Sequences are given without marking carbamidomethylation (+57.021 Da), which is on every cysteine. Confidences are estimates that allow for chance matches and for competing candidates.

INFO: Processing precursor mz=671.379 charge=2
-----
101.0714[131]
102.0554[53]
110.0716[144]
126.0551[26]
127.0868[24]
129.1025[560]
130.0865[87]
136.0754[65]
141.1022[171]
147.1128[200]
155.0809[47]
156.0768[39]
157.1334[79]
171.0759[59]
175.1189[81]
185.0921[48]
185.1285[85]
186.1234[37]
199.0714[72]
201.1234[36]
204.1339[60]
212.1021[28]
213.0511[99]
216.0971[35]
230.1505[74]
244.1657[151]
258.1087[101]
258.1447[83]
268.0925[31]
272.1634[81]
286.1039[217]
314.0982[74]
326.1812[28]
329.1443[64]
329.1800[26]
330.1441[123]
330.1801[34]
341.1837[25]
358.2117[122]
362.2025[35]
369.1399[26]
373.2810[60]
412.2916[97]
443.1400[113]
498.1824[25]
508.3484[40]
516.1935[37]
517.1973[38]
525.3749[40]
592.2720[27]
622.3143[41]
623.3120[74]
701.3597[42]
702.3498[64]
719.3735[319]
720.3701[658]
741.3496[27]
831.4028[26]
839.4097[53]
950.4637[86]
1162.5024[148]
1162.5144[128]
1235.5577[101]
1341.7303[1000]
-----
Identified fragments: y1 147.1128; y3 358.2117; y6 701.3597; y1-H2O 129.1025; y1-NH3 130.0865; y3-NH3 341.1837; imm(Q) 101.0714
Putative IDs:
  KLQTAVSQQPNK 0.90
Formula: C57H100N18O19
Theoretical neutral mass: 1340.7412 Da
Cleavages seen: 3 of 11
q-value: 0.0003
Protein match: Kinectin (Ktn1, Q61595)
Location: 719-730
Precursor neutral mass: 1340.743 Da
Residues whose order the peaks leave open: K1-V6, S7-Q9, P10-N11

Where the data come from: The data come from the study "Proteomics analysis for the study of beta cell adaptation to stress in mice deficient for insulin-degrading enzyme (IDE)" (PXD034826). Material from Mus musculus was analysed. The study asks how deficiency of insulin-degrading enzyme (IDE) affects protein homeostasis and the unfolded protein response in pancreatic beta cells. Islets from three IDE knockout and three wild-type non-obese diabetic (NOD) mice were compared by label-free proteomics, each sample injected three times. Recorded for this sample: strain: NOD; material: pancreatic islets. Digestion protease: trypsin. MS instrument: timsTOF. The peak lists were processed by MaxQuant, which moves fragments of known charge to their 1+ m/z.